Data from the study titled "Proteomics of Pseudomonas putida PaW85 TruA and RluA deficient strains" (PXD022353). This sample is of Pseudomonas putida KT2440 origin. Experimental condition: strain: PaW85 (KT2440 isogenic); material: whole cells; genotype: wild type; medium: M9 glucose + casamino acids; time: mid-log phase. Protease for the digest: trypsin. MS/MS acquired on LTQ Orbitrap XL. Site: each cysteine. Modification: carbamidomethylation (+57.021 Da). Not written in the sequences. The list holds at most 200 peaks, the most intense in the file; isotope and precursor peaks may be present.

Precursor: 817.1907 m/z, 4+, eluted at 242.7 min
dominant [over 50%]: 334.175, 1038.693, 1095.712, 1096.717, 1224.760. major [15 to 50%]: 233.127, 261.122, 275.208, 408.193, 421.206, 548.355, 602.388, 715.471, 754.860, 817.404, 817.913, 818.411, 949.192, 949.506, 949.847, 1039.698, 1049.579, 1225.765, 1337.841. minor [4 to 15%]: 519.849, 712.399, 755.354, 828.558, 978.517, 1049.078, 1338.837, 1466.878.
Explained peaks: 233.127 = int. PY-CO, 261.122 = int. PY, 275.208 = y2, 334.175 = b3, 408.193 = int. PYF, 421.206 = b4, 519.849 = y9++, 548.355 = y10++, 602.388 = y5, 715.471 = y6, 828.558 = y7, 949.192 = y25+++, 1038.693 = y9, 1039.698 = y9 isotope, 1049.078 = y19++, 1049.579 = y19++ isotope, 1095.712 = y10, 1096.717 = y10 isotope, 1224.760 = y11, 1225.765 = y11 isotope, 1337.841 = y12, 1338.837 = y12 isotope, 1466.878 = y13
Potential peptides:
- GYLSPYFVNKPDTM[Oxidation]VAELEGPLLLLVDKK | probable
Molecular formula: C152H241N33O44S
Calculated monoisotopic mass: 3264.7356 Da
Mass error: -0.6 ppm
Intensity explained: 79%
Cleavages seen: 12 of 28
Protein match: Chaperonin GroEL (groEL, Q88N55)
Position in protein: 198-226
Protein's organism: Pseudomonas putida